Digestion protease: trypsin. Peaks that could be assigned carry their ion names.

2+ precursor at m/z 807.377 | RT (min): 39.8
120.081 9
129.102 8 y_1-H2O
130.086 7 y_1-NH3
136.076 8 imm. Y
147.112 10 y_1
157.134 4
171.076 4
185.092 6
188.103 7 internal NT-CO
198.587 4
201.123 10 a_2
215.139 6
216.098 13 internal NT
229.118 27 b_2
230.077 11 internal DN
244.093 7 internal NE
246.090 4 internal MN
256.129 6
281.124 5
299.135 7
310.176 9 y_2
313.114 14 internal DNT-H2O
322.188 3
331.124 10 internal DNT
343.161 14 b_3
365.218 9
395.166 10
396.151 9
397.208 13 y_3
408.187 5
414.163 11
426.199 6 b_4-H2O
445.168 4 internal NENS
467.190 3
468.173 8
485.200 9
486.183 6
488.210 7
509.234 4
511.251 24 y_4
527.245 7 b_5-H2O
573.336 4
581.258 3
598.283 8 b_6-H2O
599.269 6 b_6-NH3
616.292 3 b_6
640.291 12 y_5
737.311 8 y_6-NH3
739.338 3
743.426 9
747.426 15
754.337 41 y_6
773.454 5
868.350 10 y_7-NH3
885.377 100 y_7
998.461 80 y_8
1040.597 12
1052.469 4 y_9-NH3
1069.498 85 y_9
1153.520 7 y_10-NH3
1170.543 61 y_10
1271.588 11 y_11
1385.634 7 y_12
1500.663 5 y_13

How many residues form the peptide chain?
It has 14 residues.

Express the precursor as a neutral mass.
That works out to 1612.739 Da: (m/z − 1.00728) × 2.

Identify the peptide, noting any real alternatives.
IDNTTAIMNENSYK
Estimated probability: 99%